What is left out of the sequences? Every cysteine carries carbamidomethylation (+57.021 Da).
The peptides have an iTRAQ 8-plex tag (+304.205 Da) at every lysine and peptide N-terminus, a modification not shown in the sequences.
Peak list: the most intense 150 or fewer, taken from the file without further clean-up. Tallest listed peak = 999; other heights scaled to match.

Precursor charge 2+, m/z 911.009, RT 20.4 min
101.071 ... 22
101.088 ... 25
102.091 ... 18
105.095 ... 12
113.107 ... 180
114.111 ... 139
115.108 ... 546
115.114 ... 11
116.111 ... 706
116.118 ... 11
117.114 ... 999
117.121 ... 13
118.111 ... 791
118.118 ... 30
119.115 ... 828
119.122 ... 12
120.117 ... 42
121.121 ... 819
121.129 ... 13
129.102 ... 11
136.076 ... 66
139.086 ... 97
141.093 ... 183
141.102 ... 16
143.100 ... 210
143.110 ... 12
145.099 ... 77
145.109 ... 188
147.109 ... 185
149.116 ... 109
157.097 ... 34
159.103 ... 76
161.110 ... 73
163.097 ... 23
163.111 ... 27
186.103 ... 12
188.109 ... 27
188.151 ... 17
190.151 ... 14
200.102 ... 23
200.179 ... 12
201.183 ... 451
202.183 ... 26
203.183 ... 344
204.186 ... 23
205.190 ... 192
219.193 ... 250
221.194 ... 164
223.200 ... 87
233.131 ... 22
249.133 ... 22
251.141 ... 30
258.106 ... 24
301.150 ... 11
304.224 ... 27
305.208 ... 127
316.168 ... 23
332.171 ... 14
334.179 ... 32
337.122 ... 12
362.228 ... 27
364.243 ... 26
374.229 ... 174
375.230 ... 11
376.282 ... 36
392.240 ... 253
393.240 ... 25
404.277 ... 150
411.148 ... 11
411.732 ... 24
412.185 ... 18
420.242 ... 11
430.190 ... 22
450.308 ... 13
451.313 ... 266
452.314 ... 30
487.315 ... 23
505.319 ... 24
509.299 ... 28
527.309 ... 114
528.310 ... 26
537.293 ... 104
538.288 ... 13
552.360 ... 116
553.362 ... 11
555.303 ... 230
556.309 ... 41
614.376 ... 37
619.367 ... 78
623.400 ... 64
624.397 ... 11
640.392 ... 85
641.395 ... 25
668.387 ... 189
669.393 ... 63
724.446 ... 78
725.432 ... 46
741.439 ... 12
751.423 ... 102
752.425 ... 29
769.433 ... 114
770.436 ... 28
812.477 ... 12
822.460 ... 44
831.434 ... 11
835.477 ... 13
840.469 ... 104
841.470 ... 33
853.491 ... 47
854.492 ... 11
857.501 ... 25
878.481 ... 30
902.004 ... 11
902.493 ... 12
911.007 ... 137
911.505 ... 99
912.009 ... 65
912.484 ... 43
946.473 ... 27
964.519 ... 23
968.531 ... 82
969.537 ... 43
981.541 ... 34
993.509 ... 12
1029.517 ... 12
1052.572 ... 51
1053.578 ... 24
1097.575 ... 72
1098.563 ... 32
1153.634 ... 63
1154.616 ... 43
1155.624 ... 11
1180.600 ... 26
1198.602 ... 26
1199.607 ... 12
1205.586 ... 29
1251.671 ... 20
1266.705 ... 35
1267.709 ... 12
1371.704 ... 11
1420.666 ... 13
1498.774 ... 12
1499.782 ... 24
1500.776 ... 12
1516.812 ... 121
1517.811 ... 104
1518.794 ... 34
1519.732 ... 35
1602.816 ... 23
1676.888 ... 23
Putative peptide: SYLTAQETATK
Probability: 0.99
Modified residues: only the fixed ones | Chemical formula: C66[13C]14H133N19[15N]2O26 | Matched intensity: 64% | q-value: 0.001 | Organism: Microcystis aeruginosa | Measured neutral mass: 1820.003 Da | Order not shown by the fragments: none
Ions assigned: 451.31 y1, 552.36 y2, 623.40 y3, 724.45 y4, 853.49 y5, 981.54 y6, 1052.57 y7, 1153.63 y8, 1266.71 y9, 392.24 b1, 555.30 b2, 668.39 b3, 769.43 b4, 840.47 b5, 968.53 b6, 1097.58 b7, 1198.60 b8, 835.48 y5-H2O, 964.52 y6-NH3, 537.29 b2-H2O, 751.42 b4-H2O, 822.46 b5-H2O, 1180.60 b8-H2O, 364.24 a1, 527.31 a2, 640.39 a3, 741.44 a4, 812.48 a5, 902.00 p-H2O++, 902.49 p-NH3++, 911.01 p++, 301.15 internal TAQ, 430.19 internal TAQE, 101.07 imm. Q, 136.08 imm. Y, 305.21 intact tag, 113.11 tag reporter, 114.11 tag reporter, 115.11 tag reporter, 115.11 tag reporter, 116.11 tag reporter, 116.12 tag reporter, 117.11 tag reporter, 117.12 tag reporter, 118.11 tag reporter, 118.12 tag reporter, 119.12 tag reporter, 119.12 tag reporter, 120.12 tag reporter, 121.12 tag reporter, 393.24 b1 M+1, 452.31 y1 M+1, 528.31 a2 M+1, 553.36 y2 M+1, 556.31 b2 M+1, 641.40 a3 M+1, 669.39 b3 M+1, 752.43 b4-H2O M+1, 770.44 b4 M+1, 841.47 b5 M+1, 854.49 y5 M+1, 911.51 p++ M+1, 912.01 p++ M+2, 969.54 b6 M+1, 1053.58 y7 M+1, 1199.61 b8 M+1, 1267.71 y9 M+1

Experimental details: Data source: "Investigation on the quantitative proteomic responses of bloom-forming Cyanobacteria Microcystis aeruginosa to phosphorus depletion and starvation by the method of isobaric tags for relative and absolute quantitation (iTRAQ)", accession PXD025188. Sample source (organism): Microcystis aeruginosa. Experimental condition: strain: FACHB-905; material: cells; medium: BG-11 with varied phosphorus; time: 7 days; mixed conditions: phosphorus 5.4 mg/L (2 replicates), 0.054 mg/L (3 replicates), 0 mg/L (3 replicates); fraction: SCX fraction 6. The digestion used trypsin. Tandem mass spectra were obtained on Q Exactive HF by means of HCD fragmentation.